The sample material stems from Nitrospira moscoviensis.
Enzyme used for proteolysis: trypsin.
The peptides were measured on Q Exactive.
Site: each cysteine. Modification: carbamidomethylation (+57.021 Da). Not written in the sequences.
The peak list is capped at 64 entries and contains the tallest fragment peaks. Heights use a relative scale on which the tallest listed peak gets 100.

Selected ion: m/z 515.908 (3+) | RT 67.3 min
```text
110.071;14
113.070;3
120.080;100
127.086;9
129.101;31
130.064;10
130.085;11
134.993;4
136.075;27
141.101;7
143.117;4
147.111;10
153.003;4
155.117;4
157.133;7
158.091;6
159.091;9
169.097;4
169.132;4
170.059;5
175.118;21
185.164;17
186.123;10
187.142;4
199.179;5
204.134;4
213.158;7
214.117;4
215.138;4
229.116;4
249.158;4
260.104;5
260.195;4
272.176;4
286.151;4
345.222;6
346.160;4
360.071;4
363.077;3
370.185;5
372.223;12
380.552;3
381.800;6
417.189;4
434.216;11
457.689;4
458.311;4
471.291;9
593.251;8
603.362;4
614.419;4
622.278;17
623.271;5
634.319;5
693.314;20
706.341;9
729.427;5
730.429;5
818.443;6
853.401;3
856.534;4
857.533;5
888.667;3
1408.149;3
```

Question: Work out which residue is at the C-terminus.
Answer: R, that is, arginine.

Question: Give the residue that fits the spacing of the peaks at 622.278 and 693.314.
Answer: A residue mass of 71.037, that of alanine (A), matches the observed gap of 71.036.

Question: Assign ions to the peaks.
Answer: 120.080 [imm(F)], 136.075 [imm(Y)], 175.118 [y1], 693.314 [y6], 622.278 [y5], 434.216 [y3], 706.341 [b6], 593.251 [b5], 158.091 [y1-NH3], 260.104 [int MQ], 286.151 [y2-NH3], 229.116 [int DL], 417.189 [y3-NH3], 853.401 [b7]

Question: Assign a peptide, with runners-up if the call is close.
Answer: {"KEGYDLFAGMMQR": "near certain, 98%"}

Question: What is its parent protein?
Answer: Protein translocase subunit SecA (secA, A0A0K2G7Q5), residues 816 to 828.

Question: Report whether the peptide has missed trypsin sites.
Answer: 1: after K1.

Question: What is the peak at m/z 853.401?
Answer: mz=853.401; ion=b7; description=the first 7 residues (KEGYDLF), charge 1+